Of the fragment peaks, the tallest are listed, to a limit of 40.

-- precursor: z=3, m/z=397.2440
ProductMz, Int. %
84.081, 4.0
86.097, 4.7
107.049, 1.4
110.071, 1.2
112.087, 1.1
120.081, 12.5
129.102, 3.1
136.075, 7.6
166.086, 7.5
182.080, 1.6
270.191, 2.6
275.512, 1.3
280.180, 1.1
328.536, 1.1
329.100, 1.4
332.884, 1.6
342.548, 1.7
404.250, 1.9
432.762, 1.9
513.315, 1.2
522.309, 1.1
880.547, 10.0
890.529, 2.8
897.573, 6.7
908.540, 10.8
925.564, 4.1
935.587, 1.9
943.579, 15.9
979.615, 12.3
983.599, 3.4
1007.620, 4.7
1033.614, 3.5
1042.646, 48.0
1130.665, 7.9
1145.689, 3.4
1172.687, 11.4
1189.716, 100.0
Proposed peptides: {"RLLRERTVF": 0.99}
Elemental formula: C53H92N18O13 | Intensity explained: 50% | Backbone bonds with an ion: 4 of 8 | Protein's organism: Homo sapiens | Precursor neutral mass: 1188.710 Da | Residues the ladder does not order: L3-T7
Ions assigned: 86.097 imm. L/I; 112.087 imm. R-NH3; 120.081 imm. F; 166.086 y1; 270.191 b2; 404.250 b6-NH3++; 897.573 a7; 908.540 b7-NH3; 925.564 b7; 1033.614 y8; 1189.716 precursor

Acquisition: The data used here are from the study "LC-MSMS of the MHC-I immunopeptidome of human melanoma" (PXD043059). Origin (species): Homo sapiens. Protease: none. Instrument of acquisition: orbitrap.